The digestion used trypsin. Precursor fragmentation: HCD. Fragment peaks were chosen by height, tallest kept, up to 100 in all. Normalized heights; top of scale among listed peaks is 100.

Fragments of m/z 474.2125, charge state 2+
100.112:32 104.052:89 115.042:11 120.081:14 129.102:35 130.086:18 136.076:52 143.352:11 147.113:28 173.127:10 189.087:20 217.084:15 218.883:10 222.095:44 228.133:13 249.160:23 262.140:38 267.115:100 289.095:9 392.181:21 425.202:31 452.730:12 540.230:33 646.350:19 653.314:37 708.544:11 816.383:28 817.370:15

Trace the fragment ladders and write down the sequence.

The uncharged mass of the precursor at m/z 474.2125 (2+) is 946.410 Da.

y ladder from the C-terminus, baseline water + proton = 19.018:
y1 147.113: +128.095 = K
y2 262.140: +115.027 = D
y3 425.202: +163.062 = Y
y4 540.230: +115.028 = D
y5 653.314: +113.084 = L/I
y6 816.383: +163.069 = Y
Last y ion to MH+: 131.03 = M

The peptide MYIDYDK is the match, with a theoretical mass of 946.411 Da. Caveat: nothing in these steps tells L from I.

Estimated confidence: 99%
Fragment matches: 104.052 imm M, 129.102 y(1)-H2O, 130.086 y(1)-NH3, 136.076 imm Y, 147.113 y(1), 262.140 y(2), 267.115 a(2), 392.181 internal YID, 425.202 y(3), 540.230 y(4), 653.314 y(5), 816.383 y(6)